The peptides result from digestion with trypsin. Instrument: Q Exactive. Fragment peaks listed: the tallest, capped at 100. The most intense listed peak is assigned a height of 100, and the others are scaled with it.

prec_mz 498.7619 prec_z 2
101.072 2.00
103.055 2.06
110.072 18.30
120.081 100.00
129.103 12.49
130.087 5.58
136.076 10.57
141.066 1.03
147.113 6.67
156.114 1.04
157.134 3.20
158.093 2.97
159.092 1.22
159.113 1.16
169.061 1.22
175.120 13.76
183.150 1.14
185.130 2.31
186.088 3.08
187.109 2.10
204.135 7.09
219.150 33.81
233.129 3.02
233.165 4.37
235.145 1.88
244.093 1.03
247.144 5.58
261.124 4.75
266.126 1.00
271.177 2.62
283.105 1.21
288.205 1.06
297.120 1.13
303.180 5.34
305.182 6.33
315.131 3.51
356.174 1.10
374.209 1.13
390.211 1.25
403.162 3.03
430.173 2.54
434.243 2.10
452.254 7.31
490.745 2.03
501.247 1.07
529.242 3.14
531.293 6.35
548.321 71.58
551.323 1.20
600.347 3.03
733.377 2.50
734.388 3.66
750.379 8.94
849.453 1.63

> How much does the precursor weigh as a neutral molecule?
The neutral mass is 995.509 Da, from (m/z − 1.00728) × 2.

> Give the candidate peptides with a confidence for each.
FVSDPYLR (0.99)

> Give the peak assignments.
ion	m/z
y1	175.120
y2	288.205
y4	548.321
y6	750.379
y7	849.453
b2	247.144
y1-NH3	158.093
y2-NH3	271.177
y3-NH3	434.243
y4-NH3	531.293
a2	219.150
int(VS-CO)	159.113
int(VS)	187.109
int(PY-CO)	233.129
int(PY)	261.124
int(PYL)	374.209
immonium F	120.081
immonium Y	136.076

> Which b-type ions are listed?
b2.

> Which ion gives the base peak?
The peak at m/z 120.081 comes from immonium F, that is, the immonium ion of phenylalanine.

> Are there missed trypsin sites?
Zero missed sites.

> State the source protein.
Branched-chain-amino-acid aminotransferase (NCU00792, Q7SFT9), residues 44 to 51.